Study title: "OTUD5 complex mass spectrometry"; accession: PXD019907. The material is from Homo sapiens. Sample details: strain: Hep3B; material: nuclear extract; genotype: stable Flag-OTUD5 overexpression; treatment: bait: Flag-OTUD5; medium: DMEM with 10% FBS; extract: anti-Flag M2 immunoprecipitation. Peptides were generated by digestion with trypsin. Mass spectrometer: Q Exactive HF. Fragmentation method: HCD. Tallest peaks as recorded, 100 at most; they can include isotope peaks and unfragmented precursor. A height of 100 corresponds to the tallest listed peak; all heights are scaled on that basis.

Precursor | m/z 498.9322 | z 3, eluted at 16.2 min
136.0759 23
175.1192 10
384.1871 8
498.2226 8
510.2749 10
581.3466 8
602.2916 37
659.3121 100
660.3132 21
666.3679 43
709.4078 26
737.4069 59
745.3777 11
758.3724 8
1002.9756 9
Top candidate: RQAPGVGAVGGGSPER - strong, 90%
PTMs: none; Chemical formula: C61H103N23O21; Monoisotopic mass: 1493.7699 Da; Precursor error: +3.3 ppm; Species: Homo sapiens; Order not shown by the fragments: R1-G5, V6-G7, G11-E15
Peaks accounted for:
175.1192	y1+
384.1871	y3-NH3+
510.2749	b5+
602.2916	y6+
659.3121	y7+
660.3132	y7+ iso1
666.3679	b7+
709.4078	a8+
737.4069	b8+
758.3724	y8+